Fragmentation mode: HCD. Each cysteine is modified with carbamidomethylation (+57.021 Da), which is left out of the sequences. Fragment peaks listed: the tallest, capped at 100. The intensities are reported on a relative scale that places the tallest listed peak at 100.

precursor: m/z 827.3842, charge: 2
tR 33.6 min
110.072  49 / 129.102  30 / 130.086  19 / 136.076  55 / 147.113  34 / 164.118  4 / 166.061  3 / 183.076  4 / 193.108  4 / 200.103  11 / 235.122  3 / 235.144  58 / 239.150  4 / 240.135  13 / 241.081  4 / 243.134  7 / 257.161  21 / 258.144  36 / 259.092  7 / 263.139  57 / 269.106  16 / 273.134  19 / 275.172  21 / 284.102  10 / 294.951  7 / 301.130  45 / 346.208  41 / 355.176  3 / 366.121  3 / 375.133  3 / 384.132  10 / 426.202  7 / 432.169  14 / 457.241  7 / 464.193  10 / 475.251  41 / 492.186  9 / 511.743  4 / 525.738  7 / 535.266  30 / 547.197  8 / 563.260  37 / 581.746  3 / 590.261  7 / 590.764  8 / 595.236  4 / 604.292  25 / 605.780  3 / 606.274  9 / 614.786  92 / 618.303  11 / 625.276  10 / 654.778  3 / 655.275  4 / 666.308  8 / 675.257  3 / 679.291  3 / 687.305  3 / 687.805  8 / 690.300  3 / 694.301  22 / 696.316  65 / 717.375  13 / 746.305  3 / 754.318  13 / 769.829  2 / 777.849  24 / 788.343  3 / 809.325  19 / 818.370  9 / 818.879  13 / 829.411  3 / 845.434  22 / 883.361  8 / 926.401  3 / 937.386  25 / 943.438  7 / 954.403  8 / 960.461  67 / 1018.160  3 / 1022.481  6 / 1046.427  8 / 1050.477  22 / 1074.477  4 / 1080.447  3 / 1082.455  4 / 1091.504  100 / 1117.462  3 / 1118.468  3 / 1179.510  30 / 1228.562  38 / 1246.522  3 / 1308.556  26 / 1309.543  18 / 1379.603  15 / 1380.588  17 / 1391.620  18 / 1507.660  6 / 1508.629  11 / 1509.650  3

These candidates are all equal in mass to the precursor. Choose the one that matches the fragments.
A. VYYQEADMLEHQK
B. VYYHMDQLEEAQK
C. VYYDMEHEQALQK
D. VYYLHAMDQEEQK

The answer is VYYHMDQLEEAQK, option B. Matched b and y ions per candidate: 13 for A, 29 for B, 13 for C and 13 for D.

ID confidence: confident
What each peak is: y9 at 1091.504, y10^2+ at 614.786, y8 at 960.461, y11^2+ at 696.316, a2 at 235.144, b2 at 263.139, imm Y at 136.076, imm H at 110.072, internal-YH at 301.130, y3 at 346.208, y4 at 475.251, y10 at 1228.562, b4 at 563.260, y2-NH3 at 258.144, y1 at 147.113, a4 at 535.266, y1-H2O at 129.102, b9 at 1179.510, b10 at 1308.556, b7 at 937.386, y5 at 604.292, y12^2+ at 777.849, y7 at 845.434, b5 at 694.301, b8 at 1050.477, y2 at 275.172, y2-H2O at 257.161, y1-NH3 at 130.086, internal-YH-CO at 273.134, b6 at 809.325, y11 at 1391.620, internal-HM at 269.106, b11 at 1379.603, internal-YHM at 432.169, y6 at 717.375, internal-AQ at 200.103, internal-HMD at 384.132, internal-YYH at 464.193, y10-NH3^2+ at 606.274, parent-H2O^2+ at 818.370, internal-YHMD at 547.197, y11-NH3^2+ at 687.805, b9^2+ isotope at 590.764, a5 at 666.308, b3 at 426.202, y8-NH3 at 943.438, b9^2+ at 590.261, y4-H2O at 457.241, internal-EE at 259.092, internal-LE at 243.134, b8^2+ at 525.738, a8 at 1022.481, b12 at 1507.660, internal-YYHM at 595.236, b10^2+ isotope at 655.275, internal-EE-H2O at 241.081, y9-NH3 at 1074.477, b11^2+ at 690.300, b10^2+ at 654.778, internal-MDQ at 375.133, y11-H2O^2+ at 687.305, y10-H2O^2+ at 605.780, b9-NH3^2+ at 581.746